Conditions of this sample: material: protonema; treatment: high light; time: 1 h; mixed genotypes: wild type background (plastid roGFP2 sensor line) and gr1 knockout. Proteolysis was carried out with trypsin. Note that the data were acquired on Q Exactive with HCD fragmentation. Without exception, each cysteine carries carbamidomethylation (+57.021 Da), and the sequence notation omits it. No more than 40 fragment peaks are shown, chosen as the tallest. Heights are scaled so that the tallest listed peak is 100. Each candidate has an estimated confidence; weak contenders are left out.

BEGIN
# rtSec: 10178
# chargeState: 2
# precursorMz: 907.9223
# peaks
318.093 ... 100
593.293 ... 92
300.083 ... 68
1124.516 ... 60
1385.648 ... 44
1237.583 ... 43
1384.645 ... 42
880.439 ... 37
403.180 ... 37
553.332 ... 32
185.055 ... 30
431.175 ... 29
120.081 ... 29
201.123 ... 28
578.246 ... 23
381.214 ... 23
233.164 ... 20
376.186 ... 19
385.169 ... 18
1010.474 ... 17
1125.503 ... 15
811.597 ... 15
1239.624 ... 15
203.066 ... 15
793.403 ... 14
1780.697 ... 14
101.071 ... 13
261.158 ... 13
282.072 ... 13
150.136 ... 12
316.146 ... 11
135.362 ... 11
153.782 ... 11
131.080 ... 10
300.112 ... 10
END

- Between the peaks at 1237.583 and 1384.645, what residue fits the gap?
  The gap is 147.062, which matches phenylalanine (F), residue mass 147.068.

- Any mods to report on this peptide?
  No modification to report.

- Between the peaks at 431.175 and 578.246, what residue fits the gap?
  Gap 147.071: phenylalanine (F), residue mass 147.068.

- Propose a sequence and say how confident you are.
  DSDIFLDESSLPDSFK (confidence 99%)

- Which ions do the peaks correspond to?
  imm. F 120.081, b2-H2O+ 185.055, int SL 201.123, b2+ 203.066, int IF-CO 233.164, int IF 261.158, b3-H2O+ 300.083, b3+ 318.093, int DIF 376.186, y3+ 381.214, a4+ 403.180, b4+ 431.175, b5+ 578.246, y5+ 593.293, y7+ 793.403, y8+ 880.439, y10+ 1124.516, y11+ 1237.583, y12+ 1384.645, y12+ M+1 1385.648

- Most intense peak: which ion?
  The ion observed at m/z 318.093 is b3+. It represents the first 3 residues (DSD), charge 1+.

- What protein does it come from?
  DUF985 domain-containing protein (LOC112286688, A0A2K1K493), residues 53 to 68.

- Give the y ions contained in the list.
  y3, y5, y7, y8, y10, y11 and y12.

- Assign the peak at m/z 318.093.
  The peak at m/z 318.093 is the ion b3+, which here means the first 3 residues (DSD), charge 1+.